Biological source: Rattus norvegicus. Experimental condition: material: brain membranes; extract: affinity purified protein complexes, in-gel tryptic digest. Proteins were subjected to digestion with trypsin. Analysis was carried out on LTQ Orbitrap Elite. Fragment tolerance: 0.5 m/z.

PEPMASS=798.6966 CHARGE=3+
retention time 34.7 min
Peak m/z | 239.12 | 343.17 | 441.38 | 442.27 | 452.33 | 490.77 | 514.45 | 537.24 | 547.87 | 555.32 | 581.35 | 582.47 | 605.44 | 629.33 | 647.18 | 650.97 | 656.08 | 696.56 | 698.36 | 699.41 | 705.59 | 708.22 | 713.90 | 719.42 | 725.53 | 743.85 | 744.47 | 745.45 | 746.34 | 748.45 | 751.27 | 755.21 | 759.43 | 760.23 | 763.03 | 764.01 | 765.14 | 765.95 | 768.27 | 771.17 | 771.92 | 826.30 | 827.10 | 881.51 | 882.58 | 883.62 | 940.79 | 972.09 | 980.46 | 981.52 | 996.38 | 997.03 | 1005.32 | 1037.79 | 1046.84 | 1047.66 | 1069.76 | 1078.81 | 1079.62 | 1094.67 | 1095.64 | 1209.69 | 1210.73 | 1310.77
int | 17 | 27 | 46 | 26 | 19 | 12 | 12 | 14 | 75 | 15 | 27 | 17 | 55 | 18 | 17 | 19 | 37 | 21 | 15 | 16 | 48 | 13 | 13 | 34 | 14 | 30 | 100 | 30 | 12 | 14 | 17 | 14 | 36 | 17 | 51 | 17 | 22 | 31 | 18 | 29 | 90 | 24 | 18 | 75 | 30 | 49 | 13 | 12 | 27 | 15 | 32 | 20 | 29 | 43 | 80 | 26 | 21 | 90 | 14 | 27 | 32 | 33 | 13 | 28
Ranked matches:
  THM(ox)QDLKDVTN(deam)NVHYENYR - favoured, 80%
  THM(ox)QDLKDVTNN(deam)VHYENYR - outside chance, 20%
Same sequence; the site is what is uncertain.
Peak labels (top candidate):
- 452.33: y3 +NYR
- 581.35: y4 +E
- 744.47: y5 +Y
- 881.51: y6 +H
- 441.38: y6++
- 980.46: y7 +V
- 1094.67: y8 +N
- 547.87: y8++
- 1209.69: y9 +N(deam)
- 605.44: y9++
- 1310.77: y10 +T
- 656.08: y10++
- 705.59: y11++ +V
- 763.03: y12++ +D
- 883.62: y14++ +LK
- 1005.32: y16++ +QD
- 1078.81: y17++ +M(ox)
- 719.42: y17+++
- 765.14: y18+++ +H
- 239.12: b2 +TH
- 514.45: b4 +M(ox)Q
- 629.33: b5 +D
- 650.97: b11++
- 708.22: b12++ +N
- 826.30: b14++ +VH
- 972.09: b16++ +YE
- 696.56: y11-H2O++
- 1069.76: y17-H2O++
- 748.45: b13-H2O++
- 745.45: y5 isotope
- 882.58: y6 isotope
- 981.52: y7 isotope
- 1210.73: y9 isotope